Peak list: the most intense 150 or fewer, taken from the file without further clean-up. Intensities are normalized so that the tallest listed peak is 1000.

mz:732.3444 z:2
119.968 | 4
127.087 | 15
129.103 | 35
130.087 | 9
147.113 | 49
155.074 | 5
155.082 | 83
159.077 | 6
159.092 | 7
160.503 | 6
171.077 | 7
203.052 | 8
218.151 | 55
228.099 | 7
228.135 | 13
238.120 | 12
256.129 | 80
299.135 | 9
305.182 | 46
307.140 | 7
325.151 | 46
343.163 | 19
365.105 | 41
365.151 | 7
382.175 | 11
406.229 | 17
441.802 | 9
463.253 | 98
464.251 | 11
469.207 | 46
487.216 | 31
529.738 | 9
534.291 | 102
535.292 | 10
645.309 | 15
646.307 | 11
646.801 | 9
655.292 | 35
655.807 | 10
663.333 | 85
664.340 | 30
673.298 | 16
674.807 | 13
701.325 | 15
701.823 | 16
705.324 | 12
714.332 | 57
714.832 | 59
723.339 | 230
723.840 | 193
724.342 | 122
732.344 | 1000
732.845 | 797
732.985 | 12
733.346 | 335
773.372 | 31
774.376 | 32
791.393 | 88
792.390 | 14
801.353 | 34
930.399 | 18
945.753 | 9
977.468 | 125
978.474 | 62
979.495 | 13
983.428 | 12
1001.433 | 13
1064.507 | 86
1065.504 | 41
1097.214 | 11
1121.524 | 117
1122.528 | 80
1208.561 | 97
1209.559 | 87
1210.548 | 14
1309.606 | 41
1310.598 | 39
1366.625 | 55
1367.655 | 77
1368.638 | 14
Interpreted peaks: 147.11: y1 +K; 218.15: y2 +A; 305.18: y3 +S; 406.23: y4 +T; 463.25: y5 +G; 534.29: y6 +A; 663.33: y7 +E; 791.39: y8 +Q; 977.47: y9 +W; 1064.51: y10 +S; 1121.52: y11 +G; 1208.56: y12 +S; 1309.61: y13 +T; 1366.63: y14 +G; 155.08: b2 +PG; 256.13: b3 +T; 343.16: b4 +S; 487.22: b6 +GS; 673.30: b7 +W; 801.35: b8 +Q; 930.40: b9 +E; 1001.43: b10 +A; 129.10: y1-18; 130.09: y1-17; 674.81: y14-18^2; 238.12: b3-18; 325.15: b4-18; 382.18: b5-18; 469.21: b6-18; 655.29: b7-18; 983.43: b10-18; 127.09: a2; 228.14: a3; 723.34: parent-18^2; 732.34: parent^2; 159.08: int(GT); 159.09: imm(W); 535.29: y6+i; 664.34: y7+i; 723.84: parent-18^2+i; 724.34: parent-18^2+2i; 732.85: parent^2+i; 733.35: parent^2+2i; 792.39: y8+i; 978.47: y9+i; 1065.50: y10+i; 1122.53: y11+i; 1209.56: y12+i
First choice: PGTSGSWQEAGTSAK (99%)
Molecular formula: C61H94N18O24; Calculated mass: 1462.6688 Da; Mass error: +3.7 ppm; Protein: snRNA-activating protein complex subunit 4 (SNAPC4, Q5SXM2); Species: Homo sapiens; Neutral mass: 1462.674 Da

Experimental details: The material is from Homo sapiens. The digest was prepared with trypsin. Fragmentation by HCD.